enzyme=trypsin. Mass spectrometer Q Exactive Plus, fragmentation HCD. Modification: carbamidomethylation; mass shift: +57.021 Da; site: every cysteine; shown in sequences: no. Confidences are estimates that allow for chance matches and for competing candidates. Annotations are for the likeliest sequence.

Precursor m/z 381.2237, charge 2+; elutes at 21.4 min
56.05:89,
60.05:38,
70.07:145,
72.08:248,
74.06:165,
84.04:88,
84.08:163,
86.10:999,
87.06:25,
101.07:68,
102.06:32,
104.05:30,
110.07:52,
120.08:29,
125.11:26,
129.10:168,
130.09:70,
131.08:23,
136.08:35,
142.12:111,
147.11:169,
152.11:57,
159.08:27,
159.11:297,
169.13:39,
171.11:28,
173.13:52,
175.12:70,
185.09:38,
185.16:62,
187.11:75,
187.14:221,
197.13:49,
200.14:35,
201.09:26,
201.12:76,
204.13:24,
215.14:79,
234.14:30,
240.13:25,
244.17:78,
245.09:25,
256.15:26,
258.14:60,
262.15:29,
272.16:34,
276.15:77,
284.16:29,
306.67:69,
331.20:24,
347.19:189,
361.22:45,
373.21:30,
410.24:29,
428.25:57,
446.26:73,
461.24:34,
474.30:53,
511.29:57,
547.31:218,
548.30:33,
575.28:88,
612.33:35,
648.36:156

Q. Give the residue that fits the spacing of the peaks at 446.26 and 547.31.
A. With a residue mass of 101.05, threonine (T) matches the gap of 101.05.

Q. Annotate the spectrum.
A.
147.11	y1 +K
276.15	y2 +E
347.19	y3 +A
446.26	y4 +V
547.31	y5 +T
648.36	y6 +T
215.14	b2 +LT
129.10	y1-H2O
130.09	y1-NH3
258.14	y2-H2O
428.25	y4-H2O
197.13	b2-H2O
187.14	a2
171.11	internal VA
173.13	internal TV-CO
201.09	internal AE
201.12	internal TV
272.16	internal TVA
72.08	imm. V
74.06	imm. T
84.04	imm. E-H2O
84.08	imm. K-NH3
86.10	imm. L/I
102.06	imm. E

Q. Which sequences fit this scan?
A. LTTVAEK
Confidence: confident, 99%

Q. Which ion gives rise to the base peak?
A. That peak, m/z 86.10, is imm. L/I: the immonium ion of leucine or isoleucine.